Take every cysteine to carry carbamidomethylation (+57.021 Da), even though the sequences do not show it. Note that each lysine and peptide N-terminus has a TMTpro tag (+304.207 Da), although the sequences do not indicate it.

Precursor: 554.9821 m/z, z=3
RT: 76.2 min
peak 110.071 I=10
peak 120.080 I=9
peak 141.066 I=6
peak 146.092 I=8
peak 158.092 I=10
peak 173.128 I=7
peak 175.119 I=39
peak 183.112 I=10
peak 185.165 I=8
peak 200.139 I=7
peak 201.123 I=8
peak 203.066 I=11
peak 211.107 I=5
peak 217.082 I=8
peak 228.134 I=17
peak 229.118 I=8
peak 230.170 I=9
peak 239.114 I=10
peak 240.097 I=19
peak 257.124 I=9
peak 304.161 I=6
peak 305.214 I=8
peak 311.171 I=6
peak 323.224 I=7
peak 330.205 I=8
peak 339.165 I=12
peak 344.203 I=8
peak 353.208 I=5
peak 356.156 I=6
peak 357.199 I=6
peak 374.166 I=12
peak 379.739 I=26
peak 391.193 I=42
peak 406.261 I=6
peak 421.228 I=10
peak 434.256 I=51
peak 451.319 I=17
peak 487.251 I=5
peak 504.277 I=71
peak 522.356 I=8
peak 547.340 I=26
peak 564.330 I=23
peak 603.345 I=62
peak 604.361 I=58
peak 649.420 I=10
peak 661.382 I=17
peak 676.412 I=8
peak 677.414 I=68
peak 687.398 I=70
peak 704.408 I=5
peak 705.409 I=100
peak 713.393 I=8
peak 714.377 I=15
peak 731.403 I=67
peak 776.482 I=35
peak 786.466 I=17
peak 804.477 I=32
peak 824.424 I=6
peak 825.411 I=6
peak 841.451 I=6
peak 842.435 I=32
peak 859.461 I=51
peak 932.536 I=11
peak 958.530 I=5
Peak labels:
175.12	y1
304.16	y2
391.19	y3
504.28	y4
603.35	y5
731.40	y6
859.46	y7
958.53	y8
434.26	b1
547.34	b2
604.36	b3
705.41	b4
804.48	b5
932.54	b6
158.09	y1-NH3
374.17	y3-NH3
487.25	y4-NH3
713.39	y6-H2O
714.38	y6-NH3
357.20	y6-H2O++
841.45	y7-H2O
842.44	y7-NH3
421.23	y7-H2O++
687.40	b4-H2O
786.47	b5-H2O
406.26	a1
677.41	a4
776.48	a5
173.13	TV-CO internal
183.11	TV-H2O internal
200.14	VQ-CO internal
201.12	TV internal
217.08	SE internal
228.13	VQ internal
257.12	QQ internal
305.21	tag ion
Shortlist:
1. Q[Deamidated]LGTVQQVISER - confident, 99%
PTMs: deamidation on Q1
Elemental formula: C65[13C]7H124N18[15N]2O24
Calculated monoisotopic mass: 1661.9273 Da
Error: -1.7 ppm
Share of listed intensity explained: 78%
Bonds covered: 11 of 11
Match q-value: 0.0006
Protein's organism: Homo sapiens
Measured neutral mass: 1661.924 Da

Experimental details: Sample origin: Homo sapiens. Proteolysis: trypsin. Which instrument and fragmentation? Orbitrap Exploris 480 and HCD.